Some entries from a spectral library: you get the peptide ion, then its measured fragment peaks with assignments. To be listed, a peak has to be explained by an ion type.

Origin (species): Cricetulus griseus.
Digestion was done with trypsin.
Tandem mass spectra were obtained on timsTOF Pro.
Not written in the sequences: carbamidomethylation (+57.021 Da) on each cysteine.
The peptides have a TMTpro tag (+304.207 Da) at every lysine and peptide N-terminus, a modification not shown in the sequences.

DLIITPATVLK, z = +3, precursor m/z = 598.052
m/z = 252.136 | h = 8 | label = internal TPA-H2O
m/z = 270.144 | h = 5 | label = internal TPA
m/z = 305.216 | h = 5 | label = intact tag
m/z = 369.212 | h = 1 | label = internal PATV
m/z = 420.242 | h = 32 | label = b1
m/z = 451.320 | h = 25 | label = y1
m/z = 505.330 | h = 12 | label = a2
m/z = 533.324 | h = 67 | label = b2
m/z = 564.402 | h = 43 | label = y2
m/z = 618.413 | h = 19 | label = a3
m/z = 646.407 | h = 100 | label = b3
m/z = 663.472 | h = 10 | label = y3
m/z = 731.499 | h = 4 | label = a4
m/z = 746.506 | h = 2 | label = y4-H2O
m/z = 759.492 | h = 40 | label = b4
m/z = 764.519 | h = 11 | label = y4
m/z = 817.545 | h = 1 | label = y5-H2O
m/z = 832.545 | h = 2 | label = a5
m/z = 835.560 | h = 6 | label = y5
m/z = 842.523 | h = 8 | label = b5-H2O
m/z = 860.539 | h = 20 | label = b5
m/z = 932.609 | h = 7 | label = y6
Confidence in the match: almost certain, 99%